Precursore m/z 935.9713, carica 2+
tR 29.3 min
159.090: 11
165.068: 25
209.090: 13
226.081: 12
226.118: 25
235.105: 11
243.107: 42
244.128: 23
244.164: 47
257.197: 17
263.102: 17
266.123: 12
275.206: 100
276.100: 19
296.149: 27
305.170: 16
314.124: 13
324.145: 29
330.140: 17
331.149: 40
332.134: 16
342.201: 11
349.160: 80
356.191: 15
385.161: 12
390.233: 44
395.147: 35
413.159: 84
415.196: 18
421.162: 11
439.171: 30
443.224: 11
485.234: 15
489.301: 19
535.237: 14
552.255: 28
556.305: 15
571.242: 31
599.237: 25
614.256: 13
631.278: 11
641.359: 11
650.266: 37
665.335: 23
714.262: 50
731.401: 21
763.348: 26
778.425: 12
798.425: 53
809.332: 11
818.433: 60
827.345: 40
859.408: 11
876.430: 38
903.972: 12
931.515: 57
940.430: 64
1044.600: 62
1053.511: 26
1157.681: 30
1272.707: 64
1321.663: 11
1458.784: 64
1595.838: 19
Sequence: M[Oxidation]QHWDILLSNQVDKK (0.99)
Chemical formula: C82H131N23O25S; Theoretical neutral mass: 1869.9407 Da; Precursor mass error: -6.8 ppm; Intensity explained: 79%; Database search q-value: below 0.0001; Species: Flavobacterium johnsoniae
Fragment ions:
m/z 159.090: imm W
m/z 243.107: int. NQ
m/z 244.128: int. DK
m/z 257.197: y2-H2O
m/z 266.123: int. QH
m/z 275.206: y2
m/z 276.100: b2
m/z 296.149: int. HW-CO
m/z 324.145: int. HW
m/z 330.140: int. SNQ
m/z 342.201: int. DIL
m/z 349.160: b3-CH4SO
m/z 385.161: a3
m/z 390.233: y3
m/z 395.147: b3-H2O
m/z 413.159: b3
m/z 415.196: int. WDI
m/z 439.171: int. HWD
m/z 443.224: int. LSNQ
m/z 489.301: y4
m/z 535.237: b4-CH4SO
m/z 552.255: int. HWDI
m/z 571.242: a4
m/z 599.237: b4
m/z 650.266: b5-CH4SO
m/z 714.262: b5
m/z 731.401: y6
m/z 763.348: b6-CH4SO
m/z 798.425: y13++
m/z 809.332: b6-H2O
m/z 818.433: y7
m/z 827.345: b6
m/z 876.430: b7-CH4SO
m/z 903.972: parent-CH4SO++
m/z 931.515: y8
m/z 940.430: b7
m/z 1044.600: y9
m/z 1053.511: b8
m/z 1157.681: y10
m/z 1272.707: y11
m/z 1458.784: y12
m/z 1595.838: y13

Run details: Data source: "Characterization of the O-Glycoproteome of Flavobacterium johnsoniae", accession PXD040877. Sampled organism(s): Flavobacterium johnsoniae UW101. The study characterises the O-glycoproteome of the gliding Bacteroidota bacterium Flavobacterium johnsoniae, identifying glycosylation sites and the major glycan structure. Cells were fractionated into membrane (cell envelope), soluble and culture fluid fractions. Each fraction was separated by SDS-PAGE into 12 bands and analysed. Sample details: strain: UW101; material: soluble fraction; extract: SDS-PAGE gel bands, trypsin digest. Cleaved with trypsin. Data acquired on Orbitrap Fusion Lumos.